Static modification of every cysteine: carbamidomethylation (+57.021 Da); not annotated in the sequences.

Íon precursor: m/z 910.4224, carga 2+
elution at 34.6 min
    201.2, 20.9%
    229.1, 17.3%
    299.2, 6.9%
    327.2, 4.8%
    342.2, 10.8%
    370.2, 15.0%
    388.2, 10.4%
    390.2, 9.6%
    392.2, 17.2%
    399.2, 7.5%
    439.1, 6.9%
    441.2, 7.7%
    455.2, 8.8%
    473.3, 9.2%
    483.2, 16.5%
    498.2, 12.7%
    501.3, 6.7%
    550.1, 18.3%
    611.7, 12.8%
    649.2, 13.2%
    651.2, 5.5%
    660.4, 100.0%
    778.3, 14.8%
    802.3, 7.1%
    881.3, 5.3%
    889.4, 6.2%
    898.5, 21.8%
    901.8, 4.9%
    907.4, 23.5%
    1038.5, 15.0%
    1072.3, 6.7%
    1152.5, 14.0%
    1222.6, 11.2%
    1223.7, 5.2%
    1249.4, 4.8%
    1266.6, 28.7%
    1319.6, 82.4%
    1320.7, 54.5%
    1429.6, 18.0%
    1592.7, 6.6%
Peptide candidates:
* DGGTGLPPEDCSVSSITK	60%
* another sequence or form	40%
Neutral mass: 1818.830 Da
Peaks accounted for:
    201.2, 20.9% ?
    229.1, 17.3% ?
    299.2, 6.9% ?
    327.2, 4.8% ?
    342.2, 10.8% ?
    370.2, 15.0% b(5)-H2O
    388.2, 10.4% b(5)
    390.2, 9.6% ?
    392.2, 17.2% ?
    399.2, 7.5% ?
    439.1, 6.9% ?
    441.2, 7.7% ?
    455.2, 8.8% ?
    473.3, 9.2% a(6)
    483.2, 16.5% b(6)-H2O
    498.2, 12.7% ?
    501.3, 6.7% b(6)
    550.1, 18.3% ?
    611.7, 12.8% y(11)++
    649.2, 13.2% ?
    651.2, 5.5% ?
    660.4, 100.0% y(12)++
    778.3, 14.8% ?
    802.3, 7.1% ?
    881.3, 5.3% y(8)
    889.4, 6.2% ?
    898.5, 21.8% ?
    901.8, 4.9% ?
    907.4, 23.5% ?
    1038.5, 15.0% ?
    1072.3, 6.7% ?
    1152.5, 14.0% ?
    1222.6, 11.2% y(11)
    1223.7, 5.2% y(11) 13C
    1249.4, 4.8% ?
    1266.6, 28.7% ?
    1319.6, 82.4% y(12)
    1320.7, 54.5% y(12) 13C
    1429.6, 18.0% ?
    1592.7, 6.6% ?

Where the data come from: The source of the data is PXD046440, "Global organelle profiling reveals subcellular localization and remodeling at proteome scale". The study covers Homo sapiens and Human coronavirus OC43. Conditions of this sample: strain: HEK293; material: cells. The digestion used trypsin. Acquisition: HCD on Orbitrap Fusion Lumos. Expect fragment mass errors of up to 0.5 m/z.